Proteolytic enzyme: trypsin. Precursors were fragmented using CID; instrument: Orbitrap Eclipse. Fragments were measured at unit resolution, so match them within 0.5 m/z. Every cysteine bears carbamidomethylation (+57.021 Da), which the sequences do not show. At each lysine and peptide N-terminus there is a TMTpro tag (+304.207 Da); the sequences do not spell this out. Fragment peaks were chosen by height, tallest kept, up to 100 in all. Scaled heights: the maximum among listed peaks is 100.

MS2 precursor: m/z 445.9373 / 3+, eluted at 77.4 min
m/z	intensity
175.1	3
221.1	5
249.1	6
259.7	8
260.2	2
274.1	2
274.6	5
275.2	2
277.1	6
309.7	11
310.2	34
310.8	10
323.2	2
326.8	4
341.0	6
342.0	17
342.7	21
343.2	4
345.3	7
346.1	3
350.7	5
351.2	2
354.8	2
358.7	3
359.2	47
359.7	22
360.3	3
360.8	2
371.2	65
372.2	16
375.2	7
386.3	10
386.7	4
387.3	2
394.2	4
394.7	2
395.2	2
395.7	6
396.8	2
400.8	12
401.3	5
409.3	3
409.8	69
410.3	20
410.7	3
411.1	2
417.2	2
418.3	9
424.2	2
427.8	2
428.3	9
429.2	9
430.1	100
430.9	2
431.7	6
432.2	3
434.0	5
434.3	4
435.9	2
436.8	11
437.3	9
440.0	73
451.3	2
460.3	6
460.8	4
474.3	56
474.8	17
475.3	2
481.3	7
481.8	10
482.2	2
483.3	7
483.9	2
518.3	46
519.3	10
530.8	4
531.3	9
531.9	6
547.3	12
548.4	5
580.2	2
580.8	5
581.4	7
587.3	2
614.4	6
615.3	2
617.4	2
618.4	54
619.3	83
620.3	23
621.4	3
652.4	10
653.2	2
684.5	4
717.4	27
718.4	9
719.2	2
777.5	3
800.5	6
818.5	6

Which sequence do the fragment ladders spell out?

Neutral mass 1334.790 Da (precursor m/z 445.9373, 3+).

For the y series, read from the C-terminus and start from water plus a proton (19.018):
y1 175.1: +156.1 = R
y2 274.1: +99.0 = V
y3 371.2: +97.1 = P
y4 518.3: +147.1 = F
y5 619.3: +101.0 = T
Last y ion to MH+: 716.5 = a stretch of undetermined residues

b series (read from the N-terminus; start 1.007, a proton):
b1 418.3: +417.3 = L/I with the terminal +304.21
b2 547.3: +129.0 = E
b3 618.4: +71.1 = A
b4 717.4: +99.0 = V
b5 818.5: +101.1 = T

Peptide: IEAVTFPVR | calculated mass: 1334.788 Da. These steps cannot tell L from I.

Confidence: 99%
Labelled peaks:
175.1  y1
259.7  y4 2+
274.1  y2
310.2  y5 2+
359.2  b4 2+
371.2  y3
372.2  y3 isotope
386.3  y7-H2O 2+
400.8  b5-H2O 2+
409.8  b5 2+
418.3  b1
440.0  precursor-H2O 3+
474.3  b6-H2O 2+
518.3  y4
547.3  b2
548.4  b2 isotope
618.4  b3
619.3  y5
620.3  y5 isotope
717.4  b4
818.5  b5